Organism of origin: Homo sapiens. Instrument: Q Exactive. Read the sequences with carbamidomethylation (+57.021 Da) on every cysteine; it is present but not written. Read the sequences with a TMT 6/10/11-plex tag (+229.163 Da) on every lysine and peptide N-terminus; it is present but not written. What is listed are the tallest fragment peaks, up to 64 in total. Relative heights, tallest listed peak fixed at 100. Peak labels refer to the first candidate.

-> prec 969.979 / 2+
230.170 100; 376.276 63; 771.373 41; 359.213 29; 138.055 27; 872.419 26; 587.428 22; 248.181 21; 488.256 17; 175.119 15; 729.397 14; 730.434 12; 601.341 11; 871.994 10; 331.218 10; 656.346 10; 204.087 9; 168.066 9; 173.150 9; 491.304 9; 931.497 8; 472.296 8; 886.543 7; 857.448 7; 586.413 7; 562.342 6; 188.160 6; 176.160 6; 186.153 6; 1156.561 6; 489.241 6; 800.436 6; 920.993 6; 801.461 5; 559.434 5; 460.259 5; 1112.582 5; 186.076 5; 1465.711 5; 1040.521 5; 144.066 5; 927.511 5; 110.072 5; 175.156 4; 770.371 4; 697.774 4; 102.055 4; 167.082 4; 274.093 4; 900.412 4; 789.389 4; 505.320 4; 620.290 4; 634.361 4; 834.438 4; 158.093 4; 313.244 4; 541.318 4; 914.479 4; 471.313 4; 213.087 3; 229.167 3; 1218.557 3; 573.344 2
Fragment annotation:
- 230.170: tag ion
- 376.276: y1+
- 359.213: b1+
- 488.256: b2+
- 729.397: b4+
- 730.434: y5+
- 601.341: b3+
- 331.218: a1+
- 491.304: y2+
- 562.342: y3+
- 800.436: b5+
- 920.993: precursor-H3PO4++
- 801.461: y6+
- 460.259: a2+
- 1112.582: y10-H3PO4+
- 1465.711: b13-H3PO4+
- 1040.521: b8-H3PO4+
- 927.511: y8-H3PO4+
- 102.055: E immonium
- 914.479: b6+
- 573.344: a3+
Suggested sequence: EELQANGS(+79.97)APAADK
Probability: 0.99
Lower-ranked matches: none
Modifications: phosphorylation on S8 | Molecular formula: C73[13C]8H134N19[15N]2O31P | Calculated mass: 1937.9501 Da | Protein match: Myristoylated alanine-rich C-kinase substrate (MARCKS, P29966) | Residues: 56-69 | Precursor neutral mass: 1937.943 Da | Residues the ladder does not order: G7-S8, P10-A11